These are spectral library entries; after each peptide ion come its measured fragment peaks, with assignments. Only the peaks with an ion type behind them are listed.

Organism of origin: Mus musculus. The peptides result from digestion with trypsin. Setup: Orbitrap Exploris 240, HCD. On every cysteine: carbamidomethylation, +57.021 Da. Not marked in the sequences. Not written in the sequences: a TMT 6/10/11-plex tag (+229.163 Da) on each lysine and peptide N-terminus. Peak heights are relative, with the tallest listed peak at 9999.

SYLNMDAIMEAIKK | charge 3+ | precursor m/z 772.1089
136.075 2288 imm(Y)
230.170 9999 intact tag
289.207 718 a1
317.202 2326 b1
367.270 722 y2(2+)
376.275 5826 y1
423.812 983 y3(2+)
452.270 1347 a2
459.331 2273 y4(2+)
480.265 3453 b2
523.851 813 y5(2+)
565.354 795 a3
589.372 1577 y6(2+)
593.349 3652 b3
681.433 2428 y8(2+)
707.392 4533 b4
733.532 2583 y2
738.946 687 y9(2+)
766.437 955 precursor-NH3(3+)
804.466 618 y10(2+)
838.433 994 b5
846.617 1875 y3
861.487 1203 y11(2+)
917.654 2614 y4
953.459 6300 b6
970.023 601 b13(2+)
970.524 896 b13(2+) M+1
1024.496 5305 b7
1046.696 2329 y5
1137.580 2370 b8
1177.737 3224 y6
1268.620 620 b9
1290.824 795 y7
1397.661 872 b10
1468.696 865 b11
1476.891 679 y9
Estimated probability: 99%

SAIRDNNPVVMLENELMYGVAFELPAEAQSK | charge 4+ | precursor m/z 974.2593
120.081 3806 imm(F)
136.075 2168 imm(Y)
141.102 535 internal PA-CO
169.097 770 internal PA
191.118 539 internal AF-CO
219.112 614 internal AF
221.092 500 internal YG
226.082 506 internal EN-H2O
230.169 1869 intact tag
244.092 1031 internal EN
277.117 681 internal FE
298.139 786 internal PAE
348.155 507 internal AFE
352.132 561 internal MYG
357.176 487 internal LEN
376.275 1432 y1
463.307 2578 y2
480.271 1304 y7(2+)
500.772 477 b7(2+)
591.366 1634 y3
598.832 1900 b9(2+)
648.366 4802 b10(2+)
662.402 2484 y4
713.886 4729 b11(2+)
770.425 4848 b12(2+)
772.454 727 b5
791.445 969 y5
834.949 4963 b13(2+)
862.481 788 y6
891.970 2297 b14(2+)
947.984 682 b15-NH3(2+)
956.491 9164 b15(2+)
959.534 9999 y7
1000.536 531 b7
1004.031 428 b16-H2O(2+)
1004.527 734 b16-NH3(2+)
1013.034 4694 b16(2+)
1072.617 1528 y8
1078.552 1941 b17(2+)
1160.082 646 b18(2+)
1188.597 1219 b19(2+)
1201.661 942 y9
1273.650 554 b21(2+)
1295.721 751 b10
1348.728 759 y10
1419.765 922 y11
1426.768 468 b11
Estimated probability: 99%